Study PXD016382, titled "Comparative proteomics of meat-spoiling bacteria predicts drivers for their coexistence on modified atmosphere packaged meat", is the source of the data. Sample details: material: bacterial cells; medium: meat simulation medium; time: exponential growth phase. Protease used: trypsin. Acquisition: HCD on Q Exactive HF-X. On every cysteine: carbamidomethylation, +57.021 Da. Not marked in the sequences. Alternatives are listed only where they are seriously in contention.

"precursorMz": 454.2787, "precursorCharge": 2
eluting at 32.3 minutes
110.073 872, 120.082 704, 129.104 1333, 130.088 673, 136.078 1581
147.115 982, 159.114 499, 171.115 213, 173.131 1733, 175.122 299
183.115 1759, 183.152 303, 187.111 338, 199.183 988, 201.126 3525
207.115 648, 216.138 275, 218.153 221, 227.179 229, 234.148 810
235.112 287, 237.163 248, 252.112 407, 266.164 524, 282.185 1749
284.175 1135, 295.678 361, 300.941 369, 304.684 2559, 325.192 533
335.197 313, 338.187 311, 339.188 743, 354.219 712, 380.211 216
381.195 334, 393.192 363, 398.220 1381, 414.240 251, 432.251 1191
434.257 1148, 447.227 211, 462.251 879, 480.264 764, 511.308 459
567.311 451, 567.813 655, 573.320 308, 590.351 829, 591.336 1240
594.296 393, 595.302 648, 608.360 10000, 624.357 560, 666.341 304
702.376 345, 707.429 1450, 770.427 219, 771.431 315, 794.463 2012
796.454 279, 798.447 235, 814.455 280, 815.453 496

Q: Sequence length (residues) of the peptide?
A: Residue count: 8.

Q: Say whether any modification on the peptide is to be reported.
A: No reportable modification.

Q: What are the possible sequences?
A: ISVPINHK [firm, 99%]

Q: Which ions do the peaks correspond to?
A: 608.360 is y5, 201.126 is b2, 304.684 is y5^2, 794.463 is y7, 183.115 is b2-18, 282.185 is b3-18, 173.131 is a2, 707.429 is y6, 398.220 is y3, 129.104 is y1-18, 591.336 is y5-17, 284.175 is y2, 147.115 is y1, 462.251 is int PINH, 110.073 is imm H, 354.219 is y6^2, 130.088 is y1-17, 325.192 is int PIN, 266.164 is y2-18, 159.114 is int SV-28, 511.308 is y4, 252.112 is int NH, 187.111 is int SV, 381.195 is y3-17, 380.211 is y3-18